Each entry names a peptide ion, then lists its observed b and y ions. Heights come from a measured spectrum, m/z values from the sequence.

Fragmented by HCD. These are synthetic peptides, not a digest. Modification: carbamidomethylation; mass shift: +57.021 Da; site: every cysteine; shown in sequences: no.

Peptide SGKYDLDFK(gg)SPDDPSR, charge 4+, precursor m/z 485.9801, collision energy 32
BEGIN PEAKS
productMz = 145.061 ab = 30 ann = b2
productMz = 175.119 ab = 100 ann = y1
productMz = 180.106 ab = 150 ann = y3^2
productMz = 237.619 ab = 20 ann = y4^2
productMz = 262.151 ab = 130 ann = y2
productMz = 273.156 ab = 60 ann = b3
productMz = 276.127 ab = 60 ann = b5^2
productMz = 332.669 ab = 20 ann = b6^2
productMz = 343.659 ab = 120 ann = y6^2
productMz = 359.204 ab = 999 ann = y3
productMz = 387.175 ab = 20 ann = y7^2
productMz = 388.188 ab = 30 ann = y9^3
productMz = 390.182 ab = 30 ann = b7^2
productMz = 436.219 ab = 70 ann = b4
productMz = 474.231 ab = 200 ann = y4
productMz = 508.244 ab = 70 ann = y8^2
productMz = 551.246 ab = 390 ann = b5
productMz = 581.778 ab = 50 ann = y9^2
productMz = 589.258 ab = 100 ann = y5
productMz = 639.291 ab = 20 ann = y10^2
productMz = 664.330 ab = 110 ann = b6
productMz = 686.310 ab = 310 ann = y6
productMz = 773.342 ab = 250 ann = y7
productMz = 779.357 ab = 120 ann = b7
productMz = 926.425 ab = 30 ann = b8
productMz = 927.437 ab = 10 ann = y15^2
productMz = 1015.480 ab = 20 ann = y8
END PEAKS

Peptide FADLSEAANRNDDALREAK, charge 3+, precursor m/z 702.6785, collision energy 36
BEGIN PEAKS
productMz = 147.113 ab = 40 ann = y1
productMz = 218.150 ab = 50 ann = y2
productMz = 219.113 ab = 410 ann = b2
productMz = 334.140 ab = 769 ann = b3
productMz = 347.193 ab = 20 ann = y3
productMz = 447.224 ab = 20 ann = b4
productMz = 503.294 ab = 10 ann = y4
productMz = 594.310 ab = 30 ann = y10^2
productMz = 651.331 ab = 50 ann = y11^2
productMz = 686.850 ab = 120 ann = y12^2
productMz = 687.415 ab = 300 ann = y6
productMz = 722.369 ab = 360 ann = y13^2
productMz = 786.890 ab = 280 ann = y14^2
productMz = 802.442 ab = 170 ann = y7
productMz = 830.406 ab = 999 ann = y15^2
productMz = 880.422 ab = 240 ann = b16^2
productMz = 886.948 ab = 480 ann = y16^2
productMz = 917.469 ab = 20 ann = y8
productMz = 944.461 ab = 789 ann = y17^2
productMz = 944.943 ab = 749 ann = b17^2
productMz = 979.980 ab = 340 ann = y18^2
productMz = 1031.512 ab = 40 ann = y9
END PEAKS

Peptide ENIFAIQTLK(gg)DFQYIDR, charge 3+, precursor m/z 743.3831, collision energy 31
BEGIN PEAKS
productMz = 175.119 ab = 280 ann = y1
productMz = 244.093 ab = 999 ann = b2
productMz = 290.146 ab = 340 ann = y2
productMz = 357.177 ab = 330 ann = b3
productMz = 403.230 ab = 310 ann = y3
productMz = 566.293 ab = 579 ann = y4
productMz = 575.282 ab = 60 ann = b5
productMz = 599.796 ab = 290 ann = y8^2
productMz = 656.338 ab = 200 ann = y9^2
productMz = 688.366 ab = 50 ann = b6
productMz = 694.352 ab = 310 ann = y5
productMz = 706.862 ab = 270 ann = y10^2
productMz = 770.891 ab = 190 ann = y11^2
productMz = 827.433 ab = 300 ann = y12^2
productMz = 841.420 ab = 440 ann = y6
productMz = 862.952 ab = 310 ann = y13^2
productMz = 936.486 ab = 410 ann = y14^2
productMz = 956.447 ab = 799 ann = y7
productMz = 993.028 ab = 70 ann = y15^2
productMz = 1198.585 ab = 460 ann = y8
productMz = 1311.669 ab = 230 ann = y9
productMz = 1412.717 ab = 300 ann = y10
END PEAKS

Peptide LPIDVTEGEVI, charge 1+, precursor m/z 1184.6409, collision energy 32
BEGIN PEAKS
productMz = 211.144 ab = 430 ann = b2
productMz = 324.228 ab = 130 ann = b3
productMz = 439.255 ab = 999 ann = b4
productMz = 538.324 ab = 430 ann = b5
productMz = 639.371 ab = 220 ann = b6
productMz = 768.414 ab = 160 ann = b7
productMz = 825.435 ab = 110 ann = b8
productMz = 954.478 ab = 280 ann = b9
productMz = 1053.546 ab = 140 ann = b10
END PEAKS

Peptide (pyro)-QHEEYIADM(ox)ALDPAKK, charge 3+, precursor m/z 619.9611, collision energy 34
BEGIN PEAKS
productMz = 147.113 ab = 120 ann = y1
productMz = 222.152 ab = 70 ann = y4^2
productMz = 249.098 ab = 330 ann = b2
productMz = 275.208 ab = 150 ann = y2
productMz = 336.208 ab = 20 ann = y6^2
productMz = 346.245 ab = 50 ann = y3
productMz = 371.727 ab = 10 ann = y7^2
productMz = 378.141 ab = 200 ann = b3
productMz = 392.169 ab = 30 ann = b6^2
productMz = 427.688 ab = 40 ann = b7^2
productMz = 443.298 ab = 999 ann = y4
productMz = 445.244 ab = 60 ann = y8^2
productMz = 485.201 ab = 20 ann = b8^2
productMz = 502.758 ab = 50 ann = y9^2
productMz = 507.183 ab = 629 ann = b4
productMz = 538.276 ab = 40 ann = y10^2
productMz = 558.325 ab = 240 ann = y5
productMz = 558.719 ab = 30 ann = b9^2
productMz = 594.818 ab = 20 ann = y11^2
productMz = 670.247 ab = 929 ann = b5
productMz = 671.409 ab = 260 ann = y6
productMz = 742.446 ab = 290 ann = y7
productMz = 783.331 ab = 310 ann = b6
productMz = 805.393 ab = 20 ann = y14^2
productMz = 854.368 ab = 90 ann = b7
productMz = 856.385 ab = 10 ann = b15^2
productMz = 889.481 ab = 50 ann = y8
productMz = 969.395 ab = 230 ann = b8
productMz = 1004.508 ab = 70 ann = y9
productMz = 1075.545 ab = 50 ann = y10
productMz = 1116.430 ab = 50 ann = b9
productMz = 1187.467 ab = 30 ann = b10
END PEAKS

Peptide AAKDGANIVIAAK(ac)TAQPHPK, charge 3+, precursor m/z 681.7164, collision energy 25
BEGIN PEAKS
productMz = 147.113 ab = 411 ann = y1
productMz = 244.166 ab = 764 ann = y2
productMz = 371.198 ab = 141 ann = b8^2
productMz = 420.732 ab = 247 ann = b9^2
productMz = 474.767 ab = 223 ann = y8^2
productMz = 477.274 ab = 446 ann = b10^2
productMz = 478.277 ab = 646 ann = y4
productMz = 510.285 ab = 446 ann = y9^2
productMz = 512.793 ab = 564 ann = b11^2
productMz = 545.804 ab = 400 ann = y10^2
productMz = 602.346 ab = 153 ann = y11^2
productMz = 606.336 ab = 141 ann = y5
productMz = 628.305 ab = 446 ann = b7
productMz = 677.373 ab = 787 ann = y6
productMz = 683.888 ab = 212 ann = b14^2
productMz = 741.389 ab = 505 ann = b8
productMz = 778.421 ab = 987 ann = y7
productMz = 829.473 ab = 188 ann = y16^2
productMz = 840.457 ab = 505 ann = b9
productMz = 886.986 ab = 999 ann = y17^2
productMz = 900.492 ab = 916 ann = b18^2
productMz = 948.526 ab = 752 ann = y8
productMz = 953.541 ab = 517 ann = b10
productMz = 1019.563 ab = 552 ann = y9
productMz = 1090.600 ab = 470 ann = y10
productMz = 1203.684 ab = 235 ann = y11
END PEAKS

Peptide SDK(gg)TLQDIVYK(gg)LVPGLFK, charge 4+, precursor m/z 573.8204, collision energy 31
BEGIN PEAKS
productMz = 147.113 ab = 30 ann = y1
productMz = 203.066 ab = 40 ann = b2
productMz = 281.173 ab = 290 ann = y5^2
productMz = 294.181 ab = 100 ann = y2
productMz = 330.172 ab = 40 ann = b5^2
productMz = 394.201 ab = 20 ann = b6^2
productMz = 407.265 ab = 20 ann = y3
productMz = 445.204 ab = 50 ann = b3
productMz = 451.714 ab = 70 ann = b7^2
productMz = 464.287 ab = 80 ann = y4
productMz = 508.256 ab = 30 ann = b8^2
productMz = 508.319 ab = 20 ann = y8^2
productMz = 546.252 ab = 50 ann = b4
productMz = 557.791 ab = 10 ann = b9^2
productMz = 561.340 ab = 999 ann = y5
productMz = 589.850 ab = 130 ann = y9^2
productMz = 639.384 ab = 70 ann = y10^2
productMz = 659.336 ab = 90 ann = b5
productMz = 660.408 ab = 110 ann = y6
productMz = 695.926 ab = 20 ann = y11^2
productMz = 753.440 ab = 30 ann = y12^2
productMz = 760.391 ab = 60 ann = b11^2
productMz = 773.492 ab = 100 ann = y7
productMz = 787.394 ab = 40 ann = b6
productMz = 816.933 ab = 40 ann = b12^2
productMz = 902.421 ab = 130 ann = b7
productMz = 1015.505 ab = 80 ann = b8
productMz = 1114.574 ab = 60 ann = b9
productMz = 1178.693 ab = 20 ann = y9
productMz = 1277.637 ab = 40 ann = b10
END PEAKS

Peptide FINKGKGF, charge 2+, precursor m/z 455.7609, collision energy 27
BEGIN PEAKS
productMz = 166.086 ab = 80 ann = y1
productMz = 223.108 ab = 120 ann = y2
productMz = 261.160 ab = 200 ann = b2
productMz = 325.685 ab = 150 ann = y6^2
productMz = 351.203 ab = 30 ann = y3
productMz = 373.221 ab = 60 ann = b7^2
productMz = 375.203 ab = 50 ann = b3
productMz = 382.227 ab = 220 ann = y7^2
productMz = 408.224 ab = 160 ann = y4
productMz = 503.298 ab = 40 ann = b4
productMz = 536.319 ab = 120 ann = y5
productMz = 650.362 ab = 999 ann = y6
productMz = 688.414 ab = 80 ann = b6
productMz = 745.436 ab = 50 ann = b7
productMz = 763.446 ab = 190 ann = y7
END PEAKS

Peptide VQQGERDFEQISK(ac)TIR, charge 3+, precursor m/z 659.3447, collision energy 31
BEGIN PEAKS
productMz = 175.119 ab = 30 ann = y1
productMz = 228.134 ab = 160 ann = b2
productMz = 288.203 ab = 20 ann = y2
productMz = 323.698 ab = 10 ann = y5^2
productMz = 380.240 ab = 20 ann = y6^2
productMz = 389.251 ab = 50 ann = y3
productMz = 545.252 ab = 20 ann = b9^2
productMz = 559.356 ab = 50 ann = y4
productMz = 609.281 ab = 20 ann = b10^2
productMz = 646.388 ab = 320 ann = y5
productMz = 717.889 ab = 40 ann = y11^2
productMz = 759.472 ab = 140 ann = y6
productMz = 782.410 ab = 20 ann = y12^2
productMz = 810.921 ab = 380 ann = y13^2
productMz = 813.385 ab = 10 ann = b7
productMz = 874.950 ab = 999 ann = y14^2
productMz = 887.531 ab = 100 ann = y7
productMz = 938.979 ab = 100 ann = y15^2
productMz = 960.453 ab = 20 ann = b8
productMz = 1016.573 ab = 20 ann = y8
productMz = 1089.496 ab = 60 ann = b9
productMz = 1163.642 ab = 20 ann = y9
productMz = 1217.555 ab = 50 ann = b10
productMz = 1278.669 ab = 10 ann = y10
END PEAKS

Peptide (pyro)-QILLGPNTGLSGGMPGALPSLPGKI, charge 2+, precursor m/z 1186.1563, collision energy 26
BEGIN PEAKS
productMz = 260.197 ab = 40 ann = y2
productMz = 317.218 ab = 20 ann = y3
productMz = 338.207 ab = 40 ann = b3
productMz = 414.271 ab = 999 ann = y4
productMz = 451.292 ab = 40 ann = b4
productMz = 508.313 ab = 60 ann = b5
productMz = 527.355 ab = 60 ann = y5
productMz = 711.440 ab = 869 ann = y7
productMz = 719.409 ab = 40 ann = b7
productMz = 820.456 ab = 150 ann = b8
productMz = 824.524 ab = 100 ann = y8
productMz = 877.478 ab = 30 ann = b9
productMz = 932.503 ab = 100 ann = y20^2
productMz = 961.014 ab = 110 ann = y21^2
productMz = 990.562 ab = 80 ann = b10
productMz = 1017.556 ab = 50 ann = y22^2
productMz = 1049.635 ab = 430 ann = y11
productMz = 1074.098 ab = 30 ann = y23^2
productMz = 1191.637 ab = 100 ann = b13
productMz = 1237.697 ab = 60 ann = y13
productMz = 1294.719 ab = 110 ann = y14
productMz = 1322.677 ab = 50 ann = b14
productMz = 1381.751 ab = 140 ann = y15
productMz = 1551.856 ab = 100 ann = y17
END PEAKS